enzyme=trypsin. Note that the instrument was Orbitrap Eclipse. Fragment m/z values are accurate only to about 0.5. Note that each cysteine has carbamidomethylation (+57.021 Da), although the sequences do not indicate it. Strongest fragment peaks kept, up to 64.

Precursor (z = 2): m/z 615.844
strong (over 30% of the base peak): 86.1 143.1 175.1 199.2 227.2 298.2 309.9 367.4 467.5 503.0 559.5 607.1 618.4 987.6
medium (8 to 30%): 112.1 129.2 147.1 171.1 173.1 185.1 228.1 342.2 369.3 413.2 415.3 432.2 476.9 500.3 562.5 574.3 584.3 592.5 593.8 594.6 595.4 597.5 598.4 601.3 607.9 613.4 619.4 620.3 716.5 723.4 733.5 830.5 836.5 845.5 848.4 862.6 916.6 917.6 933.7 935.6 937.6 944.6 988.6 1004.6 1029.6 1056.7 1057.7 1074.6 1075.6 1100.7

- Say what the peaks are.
  175.1 is y1 +R, 618.4 is y5, 309.9 is y5++, 733.5 is y6 +D, 367.4 is y6++, 862.6 is y7 +E, 467.5 is y8++ +A, 1004.6 is y9 +A, 503.0 is y9++, 559.5 is y10++ +L, 227.2 is b2 +IL, 298.2 is b3 +A, 369.3 is b4 +A, 613.4 is b6 +ED, 1056.7 is b10, 415.3 is y3-NH3, 199.2 is a2, 432.2 is y3 or y7++, 607.1 is p-H2O++, 619.4 is y5 iso1, 1057.7 is b10 iso1

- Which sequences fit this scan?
  ILAAEDSVTRR, confident, 99%

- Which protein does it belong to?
  Cytochrome p450 superfamily protein (TGME49_315770, S8EQL7), residues 337 to 347.